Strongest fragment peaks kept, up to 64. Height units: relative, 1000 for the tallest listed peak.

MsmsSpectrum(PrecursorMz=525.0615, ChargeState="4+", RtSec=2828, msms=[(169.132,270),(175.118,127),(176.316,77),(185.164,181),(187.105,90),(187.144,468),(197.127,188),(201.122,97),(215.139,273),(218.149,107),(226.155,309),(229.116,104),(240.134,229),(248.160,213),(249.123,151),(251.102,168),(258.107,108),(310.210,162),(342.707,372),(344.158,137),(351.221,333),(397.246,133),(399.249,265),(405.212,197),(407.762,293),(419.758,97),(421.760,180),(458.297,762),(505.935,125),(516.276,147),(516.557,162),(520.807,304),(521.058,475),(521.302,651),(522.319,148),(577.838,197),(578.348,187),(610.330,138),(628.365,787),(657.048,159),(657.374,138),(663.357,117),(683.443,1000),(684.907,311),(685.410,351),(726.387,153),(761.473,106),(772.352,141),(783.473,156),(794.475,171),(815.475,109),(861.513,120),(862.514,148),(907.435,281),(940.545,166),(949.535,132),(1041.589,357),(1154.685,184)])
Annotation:
int PV-CO: 169.132
int LT-CO: 187.144
int PV: 197.127
int LT: 215.139
int KP: 226.155
y2+: 248.160
int EQ: 258.107
int PVL: 310.210
y7-H2O++: 397.246
b3+: 405.212
b7++: 421.760
y4+: 458.297
b4-NH3+: 516.276
p-NH3++++: 520.807
p-NH3++++ iso1: 521.058
y9++: 521.302
y14+++: 522.319
y10++: 577.838
y11++: 628.365
y17+++: 657.048
y6+: 683.443
y12++: 684.907
y12++ iso1: 685.410
y7-NH3+: 794.475
y8+: 940.545
y9+: 1041.589
y10+: 1154.685
Proposed peptide: KFEKPVLTLTEQPKPLTK (99%)
Mods: none
Precursor mass error: -3.6 ppm
Explained intensity: 63%
Source protein: GATOR2 complex protein MIOS (MIOS, Q9NXC5)
Residues: 255-272
Residues the ladder does not order: F2-E3, P5-V6, E11-Q12, P13-K14, P15-L16, T17-K18

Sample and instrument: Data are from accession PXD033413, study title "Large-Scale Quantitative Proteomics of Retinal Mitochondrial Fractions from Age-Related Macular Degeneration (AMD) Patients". The sample was prepared from Homo sapiens. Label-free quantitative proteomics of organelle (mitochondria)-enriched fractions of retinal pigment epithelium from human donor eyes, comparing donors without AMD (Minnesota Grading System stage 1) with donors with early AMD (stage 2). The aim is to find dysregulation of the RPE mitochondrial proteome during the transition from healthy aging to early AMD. Sample conditions: material: retinal pigment epithelium, organelle-enriched fraction; clinical group: early AMD (Minnesota Grading System stage 2). Proteins were cut into peptides with trypsin. Spectrometer: Orbitrap Fusion Lumos.